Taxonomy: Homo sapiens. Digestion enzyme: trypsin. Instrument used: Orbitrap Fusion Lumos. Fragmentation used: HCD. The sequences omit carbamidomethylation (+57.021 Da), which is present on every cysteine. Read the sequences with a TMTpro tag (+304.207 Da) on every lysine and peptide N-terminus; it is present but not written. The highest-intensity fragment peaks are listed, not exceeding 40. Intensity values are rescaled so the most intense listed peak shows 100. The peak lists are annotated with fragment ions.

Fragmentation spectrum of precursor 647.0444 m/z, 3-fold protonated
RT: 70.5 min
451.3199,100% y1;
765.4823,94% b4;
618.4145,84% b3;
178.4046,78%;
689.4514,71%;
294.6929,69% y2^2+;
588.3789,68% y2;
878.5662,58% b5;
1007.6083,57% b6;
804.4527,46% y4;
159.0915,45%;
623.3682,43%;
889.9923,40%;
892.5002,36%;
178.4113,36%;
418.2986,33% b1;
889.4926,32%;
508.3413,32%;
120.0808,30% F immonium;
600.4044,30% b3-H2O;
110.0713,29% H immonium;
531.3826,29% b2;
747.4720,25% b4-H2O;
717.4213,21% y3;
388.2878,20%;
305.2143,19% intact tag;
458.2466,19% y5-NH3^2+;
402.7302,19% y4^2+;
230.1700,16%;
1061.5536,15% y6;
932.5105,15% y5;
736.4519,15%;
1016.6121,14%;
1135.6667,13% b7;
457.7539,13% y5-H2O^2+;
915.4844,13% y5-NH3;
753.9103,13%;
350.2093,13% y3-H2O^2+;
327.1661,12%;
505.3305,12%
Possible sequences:
  LLSFLEQSEHK, probability 99%
Backbone bonds with an ion: 10 of 10; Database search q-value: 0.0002; Taxon: Homo sapiens; Observed mass: 1938.111 Da; Order taken from the database: none